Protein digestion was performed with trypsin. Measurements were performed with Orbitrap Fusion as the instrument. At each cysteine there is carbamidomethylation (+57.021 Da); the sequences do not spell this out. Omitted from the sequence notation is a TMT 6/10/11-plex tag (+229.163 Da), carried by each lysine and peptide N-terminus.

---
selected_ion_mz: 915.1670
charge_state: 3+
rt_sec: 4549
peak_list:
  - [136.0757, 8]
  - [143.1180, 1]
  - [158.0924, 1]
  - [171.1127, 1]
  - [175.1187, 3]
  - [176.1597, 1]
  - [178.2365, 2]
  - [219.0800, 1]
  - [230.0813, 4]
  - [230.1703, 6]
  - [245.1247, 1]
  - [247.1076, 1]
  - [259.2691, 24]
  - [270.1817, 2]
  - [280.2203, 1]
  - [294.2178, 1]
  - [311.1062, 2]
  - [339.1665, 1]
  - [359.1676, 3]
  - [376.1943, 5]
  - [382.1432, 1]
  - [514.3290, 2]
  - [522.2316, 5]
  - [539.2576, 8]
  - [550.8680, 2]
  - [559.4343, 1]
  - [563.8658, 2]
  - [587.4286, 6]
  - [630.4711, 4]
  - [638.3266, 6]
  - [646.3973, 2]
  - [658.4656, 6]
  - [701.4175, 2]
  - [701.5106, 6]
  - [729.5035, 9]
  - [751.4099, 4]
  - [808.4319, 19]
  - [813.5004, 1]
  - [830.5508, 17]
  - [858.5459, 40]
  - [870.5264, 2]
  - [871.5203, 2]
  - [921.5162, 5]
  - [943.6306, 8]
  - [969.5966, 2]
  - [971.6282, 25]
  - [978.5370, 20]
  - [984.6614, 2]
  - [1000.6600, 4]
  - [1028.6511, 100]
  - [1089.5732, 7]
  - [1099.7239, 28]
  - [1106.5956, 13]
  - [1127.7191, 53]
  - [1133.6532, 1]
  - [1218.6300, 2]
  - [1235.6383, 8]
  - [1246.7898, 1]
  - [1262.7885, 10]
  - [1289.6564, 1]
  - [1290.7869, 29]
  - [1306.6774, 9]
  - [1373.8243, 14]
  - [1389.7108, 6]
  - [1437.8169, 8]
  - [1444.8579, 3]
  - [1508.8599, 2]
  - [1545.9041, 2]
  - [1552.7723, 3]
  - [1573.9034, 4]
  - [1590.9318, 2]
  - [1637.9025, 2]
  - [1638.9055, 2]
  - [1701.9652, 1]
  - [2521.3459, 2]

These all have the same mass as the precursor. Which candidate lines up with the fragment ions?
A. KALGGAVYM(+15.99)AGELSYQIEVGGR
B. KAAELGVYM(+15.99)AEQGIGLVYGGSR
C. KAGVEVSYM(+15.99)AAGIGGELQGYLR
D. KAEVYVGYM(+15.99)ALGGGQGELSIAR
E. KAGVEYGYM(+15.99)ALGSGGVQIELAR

B: KAAELGVYM(+15.99)AEQGIGLVYGGSR. The b and y ion matches total 4 for A, 23 for B, 5 for C, 4 for D and 4 for E.

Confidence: near certain, 99%
Marked peaks: 136.0757 (Y immonium), 143.1180 (internal LG-CO), 158.0924 (y1-NH3), 171.1127 (internal LG), 175.1187 (y1), 219.0800 (internal M(+15.99)A), 230.1703 (whole tag), 245.1247 (y2-NH3), 270.1817 (internal LGV), 294.2178 (b1^2), 311.1062 (internal YM(+15.99)), 359.1676 (y4-NH3), 376.1943 (y4), 382.1432 (internal YM(+15.99)A), 522.2316 (y5-NH3), 539.2576 (y5), 559.4343 (a1), 587.4286 (b1), 630.4711 (a2), 638.3266 (y6), 658.4656 (b2), 701.5106 (a3), 729.5035 (b3), 751.4099 (y7), 808.4319 (y8), 830.5508 (a4), 858.5459 (b4), 921.5162 (y9), 943.6306 (a5), 971.6282 (b5), 978.5370 (y10), 1000.6600 (a6), 1028.6511 (b6), 1089.5732 (y11-NH3), 1099.7239 (a7), 1106.5956 (y11), 1127.7191 (b7), 1235.6383 (y12), 1262.7885 (a8), 1289.6564 (y13-NH3), 1290.7869 (b8), 1306.6774 (y13), 1373.8243 (b9-CH4SO), 1389.7108 (y14-CH4SO), 1437.8169 (b9), 1444.8579 (b10-CH4SO), 1508.8599 (b10), 1552.7723 (y15-CH4SO), 1573.9034 (b11-CH4SO), 1637.9025 (b11), 1638.9055 (b11 isotope), 1701.9652 (b12-CH4SO)